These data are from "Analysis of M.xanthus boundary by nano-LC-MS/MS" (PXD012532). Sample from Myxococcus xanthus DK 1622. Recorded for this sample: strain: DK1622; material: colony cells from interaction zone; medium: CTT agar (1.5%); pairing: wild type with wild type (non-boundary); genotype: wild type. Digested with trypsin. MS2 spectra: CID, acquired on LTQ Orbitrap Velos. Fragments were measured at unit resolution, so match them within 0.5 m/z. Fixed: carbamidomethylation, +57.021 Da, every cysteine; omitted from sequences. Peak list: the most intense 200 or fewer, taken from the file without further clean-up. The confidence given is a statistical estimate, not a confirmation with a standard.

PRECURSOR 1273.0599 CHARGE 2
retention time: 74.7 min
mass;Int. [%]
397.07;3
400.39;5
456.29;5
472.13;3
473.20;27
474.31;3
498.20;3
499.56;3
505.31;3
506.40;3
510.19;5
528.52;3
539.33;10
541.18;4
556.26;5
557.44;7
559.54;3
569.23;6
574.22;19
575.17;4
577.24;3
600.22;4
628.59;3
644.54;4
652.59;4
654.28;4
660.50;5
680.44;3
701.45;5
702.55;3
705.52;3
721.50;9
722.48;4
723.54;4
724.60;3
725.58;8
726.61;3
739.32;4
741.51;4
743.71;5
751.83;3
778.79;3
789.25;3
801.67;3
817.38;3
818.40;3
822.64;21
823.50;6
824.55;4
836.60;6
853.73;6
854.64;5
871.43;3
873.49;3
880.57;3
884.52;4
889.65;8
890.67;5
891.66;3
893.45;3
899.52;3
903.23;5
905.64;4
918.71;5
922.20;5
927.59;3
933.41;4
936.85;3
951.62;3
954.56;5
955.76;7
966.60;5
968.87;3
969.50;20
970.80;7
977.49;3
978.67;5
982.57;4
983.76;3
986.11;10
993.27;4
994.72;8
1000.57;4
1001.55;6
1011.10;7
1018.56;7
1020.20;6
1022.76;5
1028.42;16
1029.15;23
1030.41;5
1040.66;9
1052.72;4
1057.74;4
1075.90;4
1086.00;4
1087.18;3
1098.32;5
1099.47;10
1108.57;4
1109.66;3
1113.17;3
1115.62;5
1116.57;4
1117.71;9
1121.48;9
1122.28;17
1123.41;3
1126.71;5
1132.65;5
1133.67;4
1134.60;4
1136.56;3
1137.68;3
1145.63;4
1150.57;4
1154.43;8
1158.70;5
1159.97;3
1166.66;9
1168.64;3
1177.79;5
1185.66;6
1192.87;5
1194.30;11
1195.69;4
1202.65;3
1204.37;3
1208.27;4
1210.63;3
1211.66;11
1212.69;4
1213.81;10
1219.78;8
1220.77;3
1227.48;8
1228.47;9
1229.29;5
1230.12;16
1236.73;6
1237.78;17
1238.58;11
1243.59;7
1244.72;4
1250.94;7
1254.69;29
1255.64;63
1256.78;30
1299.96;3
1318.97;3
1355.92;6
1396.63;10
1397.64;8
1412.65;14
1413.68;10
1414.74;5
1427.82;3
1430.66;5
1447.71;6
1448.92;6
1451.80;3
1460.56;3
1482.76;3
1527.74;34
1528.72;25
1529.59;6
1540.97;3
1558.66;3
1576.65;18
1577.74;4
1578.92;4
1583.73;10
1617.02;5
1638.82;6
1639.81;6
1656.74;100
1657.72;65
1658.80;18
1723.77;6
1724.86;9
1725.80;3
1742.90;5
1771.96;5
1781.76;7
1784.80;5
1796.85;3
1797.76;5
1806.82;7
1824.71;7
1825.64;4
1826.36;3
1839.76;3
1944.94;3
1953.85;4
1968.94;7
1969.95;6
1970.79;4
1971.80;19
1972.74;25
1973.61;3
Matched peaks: y4 at 473.20; y5 +T at 574.22; y6 +F at 721.50; y8 +FT at 969.50; y10 +EE at 1227.48; y13 +GGA at 1412.65; y15 +PF at 1656.74; y16 +K at 1784.80; y18 +PS at 1968.94; y21²⁺ +ADS at 1121.48; b6 at 577.24; b15 at 1447.71; b16 +E at 1576.65; b17 +F at 1723.77; b18 +T at 1824.71; b19 +F at 1971.80; y5-H2O at 556.26; b5-H2O at 472.13; b9-H2O at 871.43; b16-H2O at 1558.66; b18-H2O at 1806.82; b19-H2O at 1953.85; y4 iso1 at 474.31; y5 iso1 at 575.17; y6 iso1 at 722.48; y13 iso1 at 1413.68; b16 iso1 at 1577.74; y15 iso1 at 1657.72; b18 iso1 at 1825.64; y18 iso1 at 1969.95; b19 iso1 at 1972.74
Best match: GMDADSPSKPFGGAEEFTFTPDNK
Estimated confidence: 0.99
Formula: C111H161N27O40S; Calculated monoisotopic mass: 2544.1115 Da; Matched intensity: 29%; Bonds covered: 12 of 23; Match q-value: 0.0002; Protein match: Peptidase, S9C (Acylaminoacyl-peptidase) subfamily (MXAN_6601, Q1CY03); Residues the ladder does not order: G1-D3, A4-S6, P7-S8, P10-F11, G12-A14, P21-K24